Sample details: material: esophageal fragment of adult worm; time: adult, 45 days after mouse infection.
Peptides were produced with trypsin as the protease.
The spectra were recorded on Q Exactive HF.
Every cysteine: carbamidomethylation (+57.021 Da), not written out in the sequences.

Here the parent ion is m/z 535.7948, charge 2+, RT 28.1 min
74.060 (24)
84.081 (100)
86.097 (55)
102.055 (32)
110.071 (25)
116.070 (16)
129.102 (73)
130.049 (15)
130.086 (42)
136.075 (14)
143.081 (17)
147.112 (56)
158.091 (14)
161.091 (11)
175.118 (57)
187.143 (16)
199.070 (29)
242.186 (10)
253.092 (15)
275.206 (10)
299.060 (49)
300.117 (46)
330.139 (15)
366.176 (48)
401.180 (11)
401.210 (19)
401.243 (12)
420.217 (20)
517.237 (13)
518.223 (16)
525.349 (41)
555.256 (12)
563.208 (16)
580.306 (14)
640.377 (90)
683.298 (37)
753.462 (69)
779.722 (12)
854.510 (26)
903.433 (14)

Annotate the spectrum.
147.112 y(1) +K
275.206 y(2) +K
525.349 y(4) +HL
640.377 y(5) +D
753.462 y(6) +L
854.510 y(7) +T
130.049 b(1) +(ac)-S
683.298 b(6)
129.102 y(1)-H2O
130.086 y(1)-NH3
199.070 b(2)-H2O
300.117 b(3)-H2O
102.055 a(1)
242.186 int(LK)
253.092 int(DH)
366.176 int(LDH)
74.060 imm(T)
84.081 imm(K-NH3)
86.097 imm(L/I)
110.071 imm(H)

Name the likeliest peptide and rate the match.
(ac)-SSTLDHLKK
Estimated probability: 99%

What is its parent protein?
Transaldolase (G4LZK0), residues 2 to 10.

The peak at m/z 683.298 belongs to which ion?
The signal at m/z 683.298 corresponds to b(6), namely the first 6 residues (SSTLDH), charge 1+.

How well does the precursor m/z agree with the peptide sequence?
Compared with the calculated m/z (535.7957), the error amounts to -1.6 ppm.

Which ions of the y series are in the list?
y1, y2, y4, y5, y6 and y7.